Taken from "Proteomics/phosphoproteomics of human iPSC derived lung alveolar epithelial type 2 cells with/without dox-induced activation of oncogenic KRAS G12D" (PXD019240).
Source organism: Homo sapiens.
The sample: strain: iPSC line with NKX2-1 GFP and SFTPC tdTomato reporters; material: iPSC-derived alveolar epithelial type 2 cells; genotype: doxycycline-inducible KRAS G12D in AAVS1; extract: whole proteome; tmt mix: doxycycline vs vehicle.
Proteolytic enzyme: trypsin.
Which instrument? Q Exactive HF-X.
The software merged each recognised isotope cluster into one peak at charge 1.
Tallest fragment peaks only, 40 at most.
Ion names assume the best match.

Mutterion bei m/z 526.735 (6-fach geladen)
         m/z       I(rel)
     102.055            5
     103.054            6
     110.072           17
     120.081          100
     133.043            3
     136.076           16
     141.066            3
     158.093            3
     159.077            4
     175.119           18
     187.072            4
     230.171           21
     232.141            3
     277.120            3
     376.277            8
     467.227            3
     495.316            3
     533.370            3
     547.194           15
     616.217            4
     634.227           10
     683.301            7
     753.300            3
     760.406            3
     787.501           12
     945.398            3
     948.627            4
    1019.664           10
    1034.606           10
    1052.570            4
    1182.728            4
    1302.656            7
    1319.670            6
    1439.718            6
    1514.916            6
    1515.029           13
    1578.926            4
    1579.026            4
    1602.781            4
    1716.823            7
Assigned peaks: 175.119: y1 +R | 467.227: y3 +YE | 683.301: y5 +SE | 945.398: y7 +FD | 1302.656: y8 +K[+229.1629] | 1439.718: y9 +H | 1602.781: y10 +Y | 1716.823: y11 +N | 547.194: b4 | 634.227: b5 +S | 158.093: y1-NH3 | 616.217: b5-H2O | 133.043: a1 | 159.077: internal GE-CO | 187.072: internal GE | 102.055: Imm-E | 110.072: Imm-H | 120.081: Imm-F | 136.076: Imm-Y | 230.171: whole tag
Interpretation: C[+57.0215]RDDSFFGETSHNYHK[+229.1629]FDSEYER, highly likely, 90%
Share of listed intensity explained: 69%
Backbone bonds with an ion: 10 of 22
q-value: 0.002
Protein: Matrin-3 (MATR3, P43243)
Stretches of unproven order: C1-D4, F6-H12, F17-D18, S19-E20, Y21-E22